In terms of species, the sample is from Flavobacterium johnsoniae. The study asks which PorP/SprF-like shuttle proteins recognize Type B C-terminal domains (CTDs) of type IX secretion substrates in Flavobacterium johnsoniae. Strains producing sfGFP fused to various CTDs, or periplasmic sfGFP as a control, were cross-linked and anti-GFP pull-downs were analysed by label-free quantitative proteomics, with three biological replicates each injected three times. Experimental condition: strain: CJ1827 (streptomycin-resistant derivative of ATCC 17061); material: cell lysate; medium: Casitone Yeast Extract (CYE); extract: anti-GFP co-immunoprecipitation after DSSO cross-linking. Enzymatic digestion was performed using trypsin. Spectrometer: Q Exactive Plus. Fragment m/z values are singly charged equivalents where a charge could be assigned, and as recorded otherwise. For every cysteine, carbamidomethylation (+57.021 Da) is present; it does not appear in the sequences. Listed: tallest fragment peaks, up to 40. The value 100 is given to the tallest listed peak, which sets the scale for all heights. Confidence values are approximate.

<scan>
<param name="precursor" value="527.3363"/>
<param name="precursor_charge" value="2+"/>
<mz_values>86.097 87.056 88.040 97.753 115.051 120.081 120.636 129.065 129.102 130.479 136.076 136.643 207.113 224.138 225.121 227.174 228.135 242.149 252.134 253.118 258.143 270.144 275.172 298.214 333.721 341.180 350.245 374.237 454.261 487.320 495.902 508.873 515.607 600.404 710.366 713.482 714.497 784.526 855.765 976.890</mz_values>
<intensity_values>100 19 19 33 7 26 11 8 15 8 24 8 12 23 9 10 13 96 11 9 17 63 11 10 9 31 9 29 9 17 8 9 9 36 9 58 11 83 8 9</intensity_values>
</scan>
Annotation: y2 +QK at 275.17 | y3 +V at 374.24 | y4 +L at 487.32 | y5 +I at 600.40 | y6 +L at 713.48 | y7 +A at 784.53 | b2 +[+42.0106]-NL at 270.14 | b3 +A at 341.18 | b4 +L at 454.26 | y1-H2O at 129.10 | y2-NH3 at 258.14 | b2-H2O at 252.13 | b2-NH3 at 253.12 | a1 at 129.07 | a2 at 242.15 | int LI at 227.17 | int VQ at 228.14 | imm(L/I) at 86.10 | imm(N) at 87.06
Candidate sequences:
1. [+42.0106]-NLALILVQK - possible
Observed mass: 1052.658 Da